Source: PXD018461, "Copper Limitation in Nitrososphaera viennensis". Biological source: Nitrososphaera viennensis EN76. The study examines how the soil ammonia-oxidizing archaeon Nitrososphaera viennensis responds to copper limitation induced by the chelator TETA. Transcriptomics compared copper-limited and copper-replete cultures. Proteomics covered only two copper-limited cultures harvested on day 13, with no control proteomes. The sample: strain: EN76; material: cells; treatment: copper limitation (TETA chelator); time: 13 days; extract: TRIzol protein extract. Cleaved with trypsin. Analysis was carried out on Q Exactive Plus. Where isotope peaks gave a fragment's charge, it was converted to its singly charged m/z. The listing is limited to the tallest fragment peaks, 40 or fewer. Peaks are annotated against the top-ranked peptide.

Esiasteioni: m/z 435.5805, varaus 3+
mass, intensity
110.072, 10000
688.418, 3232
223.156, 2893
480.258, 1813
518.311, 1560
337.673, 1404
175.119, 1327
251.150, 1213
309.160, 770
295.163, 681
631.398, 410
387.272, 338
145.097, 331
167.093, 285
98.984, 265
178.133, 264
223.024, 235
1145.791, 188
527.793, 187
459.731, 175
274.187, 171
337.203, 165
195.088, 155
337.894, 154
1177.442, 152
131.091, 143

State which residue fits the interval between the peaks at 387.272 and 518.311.
The interval measures 131.039 and matches methionine (M), residue mass 131.040.

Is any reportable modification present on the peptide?
Modifications to report: none.

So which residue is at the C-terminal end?
Arginine, symbol R.

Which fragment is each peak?
y1 +R	175.12
y2 +V	274.19
y3 +L	387.27
y4 +M	518.31
y5 +I	631.40
y6 +G	688.42
y10++	527.79
b2 +HI	251.15
b5 +TAG	480.26
b6++ +H	309.16
b7++ +G	337.67
b9++ +IM	459.73
a2	223.16
GH-CO internal	167.09
GH internal	195.09
immonium H	110.07

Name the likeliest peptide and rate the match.
HITAGHGIMLVR
Posterior probability: 99%

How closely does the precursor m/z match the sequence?
Calculated m/z: 435.5800; error: +1.0 ppm.

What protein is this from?
Large ribosomal subunit protein eL24 (rpl24e, A0A060HVY7), residues 17 to 28.

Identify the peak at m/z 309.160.
The peak at m/z 309.160 comes from b6++, that is, the first 6 residues (HITAGH), charge 2+.

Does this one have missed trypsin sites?
None were missed.